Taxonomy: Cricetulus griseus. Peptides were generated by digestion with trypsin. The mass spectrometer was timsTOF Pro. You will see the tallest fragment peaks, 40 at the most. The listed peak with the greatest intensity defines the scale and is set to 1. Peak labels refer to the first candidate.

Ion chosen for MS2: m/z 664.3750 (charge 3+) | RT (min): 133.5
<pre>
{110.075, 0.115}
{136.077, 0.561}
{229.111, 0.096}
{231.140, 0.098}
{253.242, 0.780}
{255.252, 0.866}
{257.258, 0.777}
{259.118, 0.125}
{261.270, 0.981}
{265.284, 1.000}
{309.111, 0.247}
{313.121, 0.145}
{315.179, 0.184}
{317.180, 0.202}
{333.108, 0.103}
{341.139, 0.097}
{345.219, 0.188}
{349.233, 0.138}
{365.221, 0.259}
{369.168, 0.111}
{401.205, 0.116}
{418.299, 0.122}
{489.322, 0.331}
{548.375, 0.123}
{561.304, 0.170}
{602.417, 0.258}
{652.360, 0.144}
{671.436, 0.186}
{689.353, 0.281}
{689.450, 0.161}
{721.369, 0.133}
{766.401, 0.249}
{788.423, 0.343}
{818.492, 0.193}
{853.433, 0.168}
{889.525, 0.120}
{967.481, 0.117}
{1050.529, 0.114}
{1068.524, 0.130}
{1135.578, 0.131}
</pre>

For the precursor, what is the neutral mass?
Evaluating 3 × (m/z − 1.00728) gives 1990.103 Da.

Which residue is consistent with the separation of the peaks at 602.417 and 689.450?
The difference is 87.033, which corresponds to serine (S), residue mass 87.032.

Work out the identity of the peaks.
  418.30 b1
  561.30 y5
  602.42 b3
  671.44 b4-H2O
  689.35 y6
  689.45 b4
  788.42 y7
  818.49 b5
  889.53 b6

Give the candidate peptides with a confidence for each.
(tmtpro)-LALSEANSLVQAEVSR (0.99)

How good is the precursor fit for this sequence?
Referenced to the computed m/z of 664.3746, the error is +0.6 ppm.

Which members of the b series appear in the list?
b1, b3, b4, b5 and b6.

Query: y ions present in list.
y5, y6 and y7.

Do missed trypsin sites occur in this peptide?
Zero missed sites.